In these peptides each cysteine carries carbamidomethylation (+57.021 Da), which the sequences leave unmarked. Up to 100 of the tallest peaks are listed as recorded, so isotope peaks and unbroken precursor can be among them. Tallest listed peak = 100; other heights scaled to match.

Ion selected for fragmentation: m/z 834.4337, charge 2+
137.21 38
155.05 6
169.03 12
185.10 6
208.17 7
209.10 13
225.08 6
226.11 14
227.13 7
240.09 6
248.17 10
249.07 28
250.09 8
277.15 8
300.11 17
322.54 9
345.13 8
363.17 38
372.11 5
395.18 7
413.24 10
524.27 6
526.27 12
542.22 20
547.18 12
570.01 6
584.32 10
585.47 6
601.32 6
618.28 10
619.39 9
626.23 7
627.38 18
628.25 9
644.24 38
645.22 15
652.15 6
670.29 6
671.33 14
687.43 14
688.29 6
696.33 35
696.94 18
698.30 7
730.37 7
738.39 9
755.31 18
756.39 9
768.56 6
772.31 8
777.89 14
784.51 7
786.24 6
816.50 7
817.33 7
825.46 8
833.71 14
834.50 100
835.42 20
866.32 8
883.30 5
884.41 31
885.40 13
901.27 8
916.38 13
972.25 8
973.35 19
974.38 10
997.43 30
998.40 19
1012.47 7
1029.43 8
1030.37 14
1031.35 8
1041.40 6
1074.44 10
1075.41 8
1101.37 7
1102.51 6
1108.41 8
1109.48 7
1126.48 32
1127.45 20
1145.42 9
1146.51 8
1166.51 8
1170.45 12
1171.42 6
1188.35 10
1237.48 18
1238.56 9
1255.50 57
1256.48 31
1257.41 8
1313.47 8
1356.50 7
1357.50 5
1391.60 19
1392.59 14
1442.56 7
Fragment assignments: y10 = 1255.50 | y3 = 363.17 | y11^2 = 696.33 | y9 = 1126.48 | y7 = 884.41 | y10 13C = 1256.48 | y8 = 997.43 | a2 = 249.07 | b4 = 542.22 | y9 13C = 1127.45 | y8 13C = 998.40 | y11 = 1391.60 | y6 = 755.31 | y5 = 627.38 | y12^2 = 777.89 | y11 13C = 1392.59 | y2 = 226.11 | b5 = 671.33 | y7 13C = 885.40 | y2-NH3 = 209.10 | y4 = 526.27 | b3 = 413.24 | y6 13C = 756.39 | y7-H2O = 866.32 | prec-H2O^2 = 825.46 | b2 = 277.15 | y3-H2O = 345.13 | b11 = 1442.56 | b3-H2O = 395.18 | b6 = 784.51 | y2-H2O = 208.17 | y1 = 155.05 | b4-H2O = 524.27 | b8 = 1041.40
Leading candidate: LYK[Label:13C(6)15N(2)]EELEQTYHAK[Label:13C(6)15N(2)] - 0.99
Mods: a heavy SILAC label on K3 and a heavy SILAC label on K13; Formula: C63[13C]12H114N14[15N]4O24; Calculated mass: 1666.8537 Da; Precursor mass error: -0.5 ppm; Intensity explained: 44%; Cleavages seen: 12 of 12; Protein's organism: Homo sapiens; Measured neutral mass: 1666.853 Da

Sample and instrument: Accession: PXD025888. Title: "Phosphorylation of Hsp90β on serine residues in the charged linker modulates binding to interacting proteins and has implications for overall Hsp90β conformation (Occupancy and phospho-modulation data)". The sample comes from Homo sapiens. The peptides were measured on Orbitrap Fusion. MS2 resolution: low (0.5 m/z tolerance).